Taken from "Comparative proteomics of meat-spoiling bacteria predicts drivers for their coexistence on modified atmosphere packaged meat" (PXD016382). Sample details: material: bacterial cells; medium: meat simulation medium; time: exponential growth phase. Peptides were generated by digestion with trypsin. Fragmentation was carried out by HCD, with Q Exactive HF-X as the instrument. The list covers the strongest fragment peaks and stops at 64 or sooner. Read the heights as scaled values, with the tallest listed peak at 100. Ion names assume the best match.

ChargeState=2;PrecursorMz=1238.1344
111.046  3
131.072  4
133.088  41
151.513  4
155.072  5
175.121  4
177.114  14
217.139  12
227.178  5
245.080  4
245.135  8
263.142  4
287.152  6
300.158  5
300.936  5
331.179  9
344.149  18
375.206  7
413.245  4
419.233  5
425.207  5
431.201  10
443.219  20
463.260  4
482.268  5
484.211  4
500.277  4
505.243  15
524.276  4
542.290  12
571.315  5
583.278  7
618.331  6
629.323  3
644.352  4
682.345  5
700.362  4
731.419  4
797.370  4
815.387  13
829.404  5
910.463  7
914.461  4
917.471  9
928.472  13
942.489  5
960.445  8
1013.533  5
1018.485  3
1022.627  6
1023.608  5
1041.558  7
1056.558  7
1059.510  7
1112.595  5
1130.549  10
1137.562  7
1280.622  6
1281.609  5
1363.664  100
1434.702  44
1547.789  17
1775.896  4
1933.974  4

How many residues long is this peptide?
24 residues.

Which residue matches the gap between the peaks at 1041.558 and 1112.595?
The observed gap, 71.037, agrees with the residue mass of alanine (A), 71.037.

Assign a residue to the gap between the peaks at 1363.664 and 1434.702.
Observed difference: 71.038. Matching residue: alanine (A). Residue mass: 71.037.

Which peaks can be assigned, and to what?
175.121 is y1; 227.178 is int(LL); 245.080 is b2; 300.158 is int(ADL); 344.149 is b3; 413.245 is int(DVVV); 425.207 is b4-H2O; 443.219 is b4; 505.243 is y5; 524.276 is b5-H2O; 542.290 is b5; 618.331 is y6; 629.323 is b6; 682.345 is b7-H2O; 700.362 is b7; 731.419 is y7; 797.370 is b8-H2O; 815.387 is b8; 910.463 is b9-H2O; 917.471 is y9; 928.472 is b9; 1041.558 is b10; 1112.595 is b11; 1137.562 is y11; 1363.664 is y13; 1434.702 is y14; 1547.789 is y15; 1775.896 is y17; 1933.974 is y19

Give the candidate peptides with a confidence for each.
EDVVVSADLLAPEGYGEIIGGSER
Probability: 99%

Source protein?
Asparagine--tRNA ligase (asnS, A0AB35G0Q0, Leuconostoc gelidum), residues 342 to 365 (shared; other genes: 1).

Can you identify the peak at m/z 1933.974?
m/z 1933.974 corresponds to y19, i.e. the last 19 residues (SADLLAPEGYGEIIGGSER), charge 1+.

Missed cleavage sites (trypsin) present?
No site was missed.

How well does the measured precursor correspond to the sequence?
+14.8 ppm, based on a calculated m/z of 1238.1161.